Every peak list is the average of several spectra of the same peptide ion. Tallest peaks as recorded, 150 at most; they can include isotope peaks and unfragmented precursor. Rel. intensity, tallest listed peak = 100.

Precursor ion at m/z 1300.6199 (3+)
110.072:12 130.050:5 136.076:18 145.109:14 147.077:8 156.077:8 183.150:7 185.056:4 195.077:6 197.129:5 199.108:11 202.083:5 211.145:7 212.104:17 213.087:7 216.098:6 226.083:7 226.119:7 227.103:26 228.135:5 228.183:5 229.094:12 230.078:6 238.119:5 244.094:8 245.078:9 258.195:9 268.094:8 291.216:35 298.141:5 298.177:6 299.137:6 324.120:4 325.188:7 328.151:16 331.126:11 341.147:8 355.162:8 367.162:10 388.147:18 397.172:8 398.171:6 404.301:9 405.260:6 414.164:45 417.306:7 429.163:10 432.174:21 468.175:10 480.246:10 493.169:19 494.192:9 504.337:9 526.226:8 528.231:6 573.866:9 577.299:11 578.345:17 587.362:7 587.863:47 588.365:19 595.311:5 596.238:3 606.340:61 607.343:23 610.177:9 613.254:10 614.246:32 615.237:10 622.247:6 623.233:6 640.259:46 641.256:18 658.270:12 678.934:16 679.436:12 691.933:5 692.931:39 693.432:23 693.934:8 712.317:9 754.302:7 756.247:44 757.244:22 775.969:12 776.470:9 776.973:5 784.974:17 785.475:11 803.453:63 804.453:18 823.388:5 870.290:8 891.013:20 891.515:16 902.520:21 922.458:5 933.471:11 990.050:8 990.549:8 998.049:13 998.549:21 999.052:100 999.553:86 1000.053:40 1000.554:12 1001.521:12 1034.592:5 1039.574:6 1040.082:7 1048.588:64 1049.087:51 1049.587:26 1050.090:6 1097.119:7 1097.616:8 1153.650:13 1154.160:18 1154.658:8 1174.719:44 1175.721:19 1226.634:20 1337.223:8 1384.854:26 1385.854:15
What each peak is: y1 +Q at 147.077, y6 at 756.247, y7 +N at 870.290, b1 +(itraq4)-K(itraq4) at 417.306, b2 +S at 504.337, b5 +PSD at 803.453, b6 +V at 902.520, b7 +K(itraq4) at 1174.719, b7²⁺ at 587.863, b9 +PL at 1384.854, b9²⁺ at 692.931, b11²⁺ +PS at 784.974, b13²⁺ +PD at 891.013, b15²⁺ +TD at 999.052, b16²⁺ +V at 1048.588, b17²⁺ +P at 1097.119, b18²⁺ +L at 1153.650, y1-NH3 at 130.050, y2-H2O at 244.094, y2-NH3 at 245.078, y3-H3PO4 at 331.126, y4-H3PO4 at 432.174, y6-H3PO4 at 658.270, b11-H2O²⁺ at 775.969, b15-H2O²⁺ at 990.050, b16-H2O²⁺ at 1039.574, int PL-CO at 183.150, int VP at 197.129, int PE-CO at 199.108, int PL at 211.145, int NP at 212.104, int PD at 213.087, int PE at 227.103, int LPS at 298.177, int PET at 328.151, int ENP at 341.147, int PSPD at 397.172, int PDTD at 429.163, int PDTDV at 528.231, int PETS(ph)D at 610.177, int PSPDTD at 613.254, cleaved tag at 145.109, b7²⁺ isotope at 588.365, b9²⁺ isotope at 693.432, b9²⁺ 2nd isotope at 693.934, y6 isotope at 757.244, b11-H2O²⁺ isotope at 776.470, b11-H2O²⁺ 2nd isotope at 776.973, b11²⁺ isotope at 785.475, b5 isotope at 804.453, b13²⁺ isotope at 891.515, b15-H2O²⁺ isotope at 990.549, b15²⁺ isotope at 999.553, b15²⁺ 2nd isotope at 1000.053, b15²⁺ 3rd isotope at 1000.554, b16-H2O²⁺ isotope at 1040.082, b16²⁺ isotope at 1049.087, b16²⁺ 2nd isotope at 1049.587, b16²⁺ 3rd isotope at 1050.090, b17²⁺ isotope at 1097.616, b18²⁺ isotope at 1154.160, b18²⁺ 2nd isotope at 1154.658, b7 isotope at 1175.721, b9 isotope at 1385.854
Potential peptides:
* (itraq4)-K(itraq4)SPSDVK(itraq4)PLPSPDTDVPLSS(ph)VEIENPETS(ph)DQ [uncertain]
* (itraq4)-K(itraq4)SPSDVK(itraq4)PLPSPDTDVPLS(ph)SVEIENPETS(ph)DQ [outside chance]
* (itraq4)-K(itraq4)SPSDVK(itraq4)PLPSPDTDVPLSS(ph)VEIENPET(ph)SDQ [outside chance]
* (itraq4)-K(itraq4)SPSDVK(itraq4)PLPSPDTDVPLS(ph)SVEIENPET(ph)SDQ [outside chance]

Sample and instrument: Source species: Plasmodium falciparum. Note that fragmentation was by HCD.